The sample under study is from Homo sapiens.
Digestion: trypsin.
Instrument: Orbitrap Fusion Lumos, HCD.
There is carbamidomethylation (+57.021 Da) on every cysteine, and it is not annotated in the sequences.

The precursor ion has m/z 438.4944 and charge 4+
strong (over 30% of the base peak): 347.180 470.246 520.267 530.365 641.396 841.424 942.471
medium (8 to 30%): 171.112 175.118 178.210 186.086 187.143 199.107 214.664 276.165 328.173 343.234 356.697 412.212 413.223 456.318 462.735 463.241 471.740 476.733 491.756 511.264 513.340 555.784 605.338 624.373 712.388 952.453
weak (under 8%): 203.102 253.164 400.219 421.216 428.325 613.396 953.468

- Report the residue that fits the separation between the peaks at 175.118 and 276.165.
  Difference 101.047, in line with threonine (T) (residue mass 101.048).

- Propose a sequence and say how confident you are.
  - KITIGQAPTEK(+114.04)GHTR (prob. 0.99)

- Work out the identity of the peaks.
  171.11 [IG internal], 175.12 [y1], 186.09 [GQ internal], 199.11 [PT internal], 276.17 [y2], 343.23 [b3], 347.18 [y8^3], 356.70 [y5^2], 400.22 [TIGQ internal], 412.21 [y6-H2O^2], 413.22 [y3], 421.22 [y6^2], 428.33 [a4], 456.32 [b4], 462.74 [y7-H2O^2], 470.25 [y4], 471.74 [y7^2], 511.26 [y8-H2O^2], 513.34 [b5], 520.27 [y8^2], 555.78 [y9^2], 624.37 [b6-NH3], 641.40 [b6], 712.39 [y5], 841.42 [y6], 942.47 [y7]

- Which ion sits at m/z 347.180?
  Assignment for m/z 347.180: y8^3, i.e. the last 8 residues (PTEKGHTR), charge 3+.

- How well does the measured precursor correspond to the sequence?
  With a calculated m/z of 438.4944, the error comes to 0.0 ppm.

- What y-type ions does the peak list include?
  y1, y2, y3, y4, y5, y6, y7, y8 and y9.